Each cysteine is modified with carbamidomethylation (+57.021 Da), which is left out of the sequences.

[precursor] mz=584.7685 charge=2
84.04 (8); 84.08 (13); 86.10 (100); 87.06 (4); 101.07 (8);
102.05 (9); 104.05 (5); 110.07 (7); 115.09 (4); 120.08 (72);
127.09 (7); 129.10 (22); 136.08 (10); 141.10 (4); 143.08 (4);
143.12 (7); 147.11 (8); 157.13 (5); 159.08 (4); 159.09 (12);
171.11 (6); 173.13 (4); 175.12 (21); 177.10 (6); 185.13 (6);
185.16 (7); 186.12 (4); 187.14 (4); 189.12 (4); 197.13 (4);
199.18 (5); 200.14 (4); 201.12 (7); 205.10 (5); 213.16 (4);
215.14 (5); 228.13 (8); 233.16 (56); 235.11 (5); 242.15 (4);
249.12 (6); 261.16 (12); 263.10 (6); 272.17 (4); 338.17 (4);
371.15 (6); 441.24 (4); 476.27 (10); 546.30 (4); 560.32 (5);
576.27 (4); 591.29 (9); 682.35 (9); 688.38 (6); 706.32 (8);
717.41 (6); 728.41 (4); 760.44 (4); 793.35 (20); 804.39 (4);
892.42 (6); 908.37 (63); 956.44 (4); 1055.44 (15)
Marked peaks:
mz,ion
175.12,y1
476.27,y4
591.29,y5
706.32,y6
793.35,y7
908.37,y8
1055.44,y9
261.16,b2
233.16,a2
235.11,int(FD-CO)
263.10,int(FD)
86.10,imm. L/I
104.05,imm. M
120.08,imm. F
ID: LFDSDDAMVR
Confidence: 0.99
PTMs: none | Chemical formula: C49H77N13O18S | Bonds covered: 7 of 9 | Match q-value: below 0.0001 | Neutral mass: 1167.522 Da

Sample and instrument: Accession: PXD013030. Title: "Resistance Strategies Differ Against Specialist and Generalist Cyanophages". Sample conditions: organism: Synechococcus; treatment: cyanophage infection. The proteins were cleaved with trypsin. MS instrument: Q Exactive | fragmentation: HCD.